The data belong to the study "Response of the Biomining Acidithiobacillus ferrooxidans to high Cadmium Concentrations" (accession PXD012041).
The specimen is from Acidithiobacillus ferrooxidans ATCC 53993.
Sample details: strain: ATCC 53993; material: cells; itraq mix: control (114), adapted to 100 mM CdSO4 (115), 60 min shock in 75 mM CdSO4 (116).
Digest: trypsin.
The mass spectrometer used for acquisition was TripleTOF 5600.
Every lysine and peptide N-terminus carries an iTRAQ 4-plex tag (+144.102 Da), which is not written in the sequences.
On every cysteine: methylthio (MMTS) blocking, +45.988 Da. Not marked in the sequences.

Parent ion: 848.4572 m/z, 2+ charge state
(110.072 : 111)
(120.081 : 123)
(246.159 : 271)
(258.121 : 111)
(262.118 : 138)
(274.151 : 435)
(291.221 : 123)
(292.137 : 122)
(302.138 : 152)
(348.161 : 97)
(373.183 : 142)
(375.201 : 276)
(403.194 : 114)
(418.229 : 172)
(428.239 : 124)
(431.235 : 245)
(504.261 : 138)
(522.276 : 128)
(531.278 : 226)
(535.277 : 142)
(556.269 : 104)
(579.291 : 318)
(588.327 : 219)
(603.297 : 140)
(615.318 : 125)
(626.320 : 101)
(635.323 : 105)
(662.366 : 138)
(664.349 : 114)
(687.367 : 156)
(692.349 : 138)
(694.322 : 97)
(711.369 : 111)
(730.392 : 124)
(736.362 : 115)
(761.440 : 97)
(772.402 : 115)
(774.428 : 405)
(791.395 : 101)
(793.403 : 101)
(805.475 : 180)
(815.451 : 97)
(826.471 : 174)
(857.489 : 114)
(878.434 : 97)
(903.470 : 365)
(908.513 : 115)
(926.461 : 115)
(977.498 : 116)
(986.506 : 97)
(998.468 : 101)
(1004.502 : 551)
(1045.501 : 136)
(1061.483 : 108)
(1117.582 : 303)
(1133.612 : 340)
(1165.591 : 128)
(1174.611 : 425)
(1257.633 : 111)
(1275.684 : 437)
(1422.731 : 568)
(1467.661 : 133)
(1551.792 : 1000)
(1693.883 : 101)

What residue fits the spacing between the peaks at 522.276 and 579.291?
A gap of 57.015 fits glycine (G), residue mass 57.021.

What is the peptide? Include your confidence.
EFTGITEWGLVGSR
How sure: 99%

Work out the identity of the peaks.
{"imm. F": 120.08, "a(1)": 246.16, "b(1)": 274.15, "b(3)-H2O": 504.26, "b(3)": 522.28, "b(4)": 579.29, "y(7)": 774.43, "y(8)": 903.47, "y(9)-H2O": 986.51, "y(9)": 1004.50, "y(10)": 1117.58, "y(11)": 1174.61, "y(12)": 1275.68, "y(13)": 1422.73}

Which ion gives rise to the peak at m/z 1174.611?
You are looking at y(11) at m/z 1174.611, which corresponds to the last 11 residues (GITEWGLVGSR), charge 1+.